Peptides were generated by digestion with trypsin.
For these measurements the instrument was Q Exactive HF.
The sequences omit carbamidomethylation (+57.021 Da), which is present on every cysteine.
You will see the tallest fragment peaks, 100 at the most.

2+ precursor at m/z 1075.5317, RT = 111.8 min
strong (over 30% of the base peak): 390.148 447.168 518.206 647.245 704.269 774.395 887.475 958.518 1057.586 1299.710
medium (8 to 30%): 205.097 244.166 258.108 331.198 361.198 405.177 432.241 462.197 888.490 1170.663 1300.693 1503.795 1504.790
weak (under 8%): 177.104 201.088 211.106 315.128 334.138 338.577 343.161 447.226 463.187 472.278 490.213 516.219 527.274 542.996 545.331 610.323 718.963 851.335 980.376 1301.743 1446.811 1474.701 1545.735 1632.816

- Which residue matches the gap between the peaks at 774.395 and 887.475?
  Here the gap is 113.080, a match for leucine or isoleucine (L/I) with its residue mass of 113.084.

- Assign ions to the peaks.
  244.166 [y2], 331.198 [y3], 432.241 [y4], 545.331 [y5], 774.395 [y7], 887.475 [y8], 958.518 [y9], 1057.586 [y10], 1170.663 [y11], 1299.710 [y12], 1503.795 [y14], 1632.816 [y15], 390.148 [b3], 447.168 [b4], 518.206 [b5], 647.245 [b6], 704.269 [b7], 851.335 [b8], 980.376 [b9], 490.213 [a5], 201.088 [internal-AE], 205.097 [internal-FG], 258.108 [internal-GAE], 315.128 [internal-GAEG], 334.138 [internal-EGF], 343.161 [internal-IND], 405.177 [internal-FGAE], 1504.790 [y14+i]

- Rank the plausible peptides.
  [Gln->pyro-Glu]-QMFGAEGFEIVAINDLTSPK - 99%

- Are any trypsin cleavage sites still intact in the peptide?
  The peptide contains none.